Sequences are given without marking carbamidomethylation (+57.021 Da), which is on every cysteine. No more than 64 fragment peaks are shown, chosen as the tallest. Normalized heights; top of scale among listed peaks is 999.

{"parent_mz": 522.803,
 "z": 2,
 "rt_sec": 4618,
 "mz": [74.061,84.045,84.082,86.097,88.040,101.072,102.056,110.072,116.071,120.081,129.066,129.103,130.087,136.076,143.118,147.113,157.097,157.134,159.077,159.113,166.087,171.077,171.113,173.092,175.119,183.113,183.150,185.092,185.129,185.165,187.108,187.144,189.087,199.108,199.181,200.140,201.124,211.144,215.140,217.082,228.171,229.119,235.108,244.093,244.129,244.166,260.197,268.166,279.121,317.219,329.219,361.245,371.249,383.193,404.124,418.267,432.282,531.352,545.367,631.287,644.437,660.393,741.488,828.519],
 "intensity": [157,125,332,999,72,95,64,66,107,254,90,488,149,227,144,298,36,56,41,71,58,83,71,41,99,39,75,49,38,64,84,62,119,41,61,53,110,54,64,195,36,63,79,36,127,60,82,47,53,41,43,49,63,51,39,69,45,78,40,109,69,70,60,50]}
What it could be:
* TDSPLLTGLK: confident
Formula: C46H81N11O16
Intensity explained: 49%
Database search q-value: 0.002
Observed mass: 1043.591 Da
Residues whose order the peaks leave open: T1-D2
Labelled peaks:
86.097 → Imm-L/I
129.103 → y(1)-18
84.082 → Imm-K-17
147.113 → y(1)
217.082 → b(2)
74.061 → a(1)
130.087 → y(1)-17
189.087 → a(2)
260.197 → y(2)
531.352 → y(5)
88.040 → Imm-D
644.437 → y(6)
418.267 → y(4)
371.249 → y(7)(2+)
741.488 → y(7)
828.519 → y(8)
317.219 → y(3)

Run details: Conditions of this sample: organism: Montipora capitata; material: coral tissue and skeletal matrix. Enzyme: trypsin. Measured on Q Exactive (HCD).